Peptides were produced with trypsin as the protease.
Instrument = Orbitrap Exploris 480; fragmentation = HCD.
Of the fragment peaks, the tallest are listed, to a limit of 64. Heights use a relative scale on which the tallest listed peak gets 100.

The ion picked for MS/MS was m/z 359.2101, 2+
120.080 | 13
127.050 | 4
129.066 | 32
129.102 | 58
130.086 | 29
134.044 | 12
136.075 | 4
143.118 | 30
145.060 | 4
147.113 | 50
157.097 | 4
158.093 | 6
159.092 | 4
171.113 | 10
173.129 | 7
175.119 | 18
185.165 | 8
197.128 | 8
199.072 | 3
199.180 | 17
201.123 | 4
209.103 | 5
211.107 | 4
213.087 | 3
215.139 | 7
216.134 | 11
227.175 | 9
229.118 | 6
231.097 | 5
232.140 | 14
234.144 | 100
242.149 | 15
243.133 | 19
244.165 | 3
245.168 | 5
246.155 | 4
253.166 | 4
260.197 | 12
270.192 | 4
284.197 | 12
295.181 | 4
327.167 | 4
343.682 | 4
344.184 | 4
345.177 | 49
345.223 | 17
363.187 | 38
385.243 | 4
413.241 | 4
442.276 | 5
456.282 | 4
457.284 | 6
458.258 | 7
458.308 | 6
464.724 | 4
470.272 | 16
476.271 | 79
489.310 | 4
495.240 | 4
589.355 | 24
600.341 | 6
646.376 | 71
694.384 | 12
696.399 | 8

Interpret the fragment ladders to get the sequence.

Precursor m/z 359.2101, charge 2+, neutral mass 716.406 Da.

y series | from C-terminus | start H2O + H+ (19.018):
y1 147.113: +128.095 = K
y2 234.144: +87.031 = S
y3 363.187: +129.043 = E
y4 476.271: +113.084 = L/I
y5 589.355: +113.084 = L/I
y6 646.376: +57.021 = G
Step from the last y ion to MH+: 71.04 = A

b ladder (N-terminus first), start = proton (1.007):
b ion 129.066: +128.059 = a gap (could be Q, or A + G, in either order)
b ion 242.149: +113.083 = L/I

The matched peptide reads AGLLESK and has a calculated mass of 716.407 Da. The ladders do not distinguish L from I.

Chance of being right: 99%
Explained peaks: [(129.066, "b(2)"), (129.102, "y(1)-H2O"), (130.086, "y(1)-NH3"), (143.118, "int(GL-CO)"), (147.113, "y(1)"), (171.113, "int(GL)"), (199.180, "int(LL-CO)"), (215.139, "int(LE-CO)"), (216.134, "y(2)-H2O"), (227.175, "int(LL)"), (234.144, "y(2)"), (242.149, "b(3)"), (243.133, "int(LE)"), (284.197, "int(GLL)"), (295.181, "y(5)++"), (345.177, "y(3)-H2O"), (363.187, "y(3)"), (413.241, "int(GLLE)"), (458.258, "y(4)-H2O"), (476.271, "y(4)"), (589.355, "y(5)"), (646.376, "y(6)")]